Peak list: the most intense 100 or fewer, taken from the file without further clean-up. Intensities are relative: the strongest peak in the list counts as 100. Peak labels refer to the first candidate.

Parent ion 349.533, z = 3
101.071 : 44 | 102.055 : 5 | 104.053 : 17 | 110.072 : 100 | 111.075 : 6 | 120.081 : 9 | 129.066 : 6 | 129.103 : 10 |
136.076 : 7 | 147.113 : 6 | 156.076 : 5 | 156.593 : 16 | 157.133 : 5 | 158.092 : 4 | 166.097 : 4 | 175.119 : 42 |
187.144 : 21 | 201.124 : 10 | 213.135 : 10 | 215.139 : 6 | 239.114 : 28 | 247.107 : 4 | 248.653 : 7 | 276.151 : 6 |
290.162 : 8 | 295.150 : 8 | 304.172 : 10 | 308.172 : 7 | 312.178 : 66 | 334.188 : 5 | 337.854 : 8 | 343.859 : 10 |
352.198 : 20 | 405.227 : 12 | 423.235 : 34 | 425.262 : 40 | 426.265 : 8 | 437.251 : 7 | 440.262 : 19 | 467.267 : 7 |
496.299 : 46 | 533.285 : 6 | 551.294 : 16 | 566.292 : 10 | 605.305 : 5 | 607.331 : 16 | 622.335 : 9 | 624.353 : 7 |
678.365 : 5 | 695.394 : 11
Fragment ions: y1 (175.119) | y2 (312.178) | y2 2+ (156.593) | y3 (425.262) | y3 2+ (213.135) | y4 (496.299) | y4 2+ (248.653) | y5 (624.353) | y6 (695.394) | b2 (239.114) | b3 (352.198) | b4 (423.235) | b5 (551.294) | b5 2+ (276.151) | b6 (622.335) | y1-NH3 (158.092) | y2-NH3 (295.150) | y5-NH3 (607.331) | y5-NH3 2+ (304.172) | y6-NH3 (678.365) | b3-H2O (334.188) | b4-H2O (405.227) | b5-H2O (533.285) | b6-NH3 (605.305) | parent-NH3 3+ (343.859) | int TL-CO (187.144) | int TL (215.139) | imm. Q (101.071) | imm. H (110.072) | imm. H isotope (111.075) | y3 isotope (426.265)
First choice: HTLAQALHR (prob. 99%)
Monoisotopic mass: 1045.5781 Da
Share of listed intensity explained: 80%
Backbone bonds with an ion: 7 of 8
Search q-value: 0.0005
Observed mass: 1045.577 Da

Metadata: The digestion used trypsin. Spectra from Q Exactive.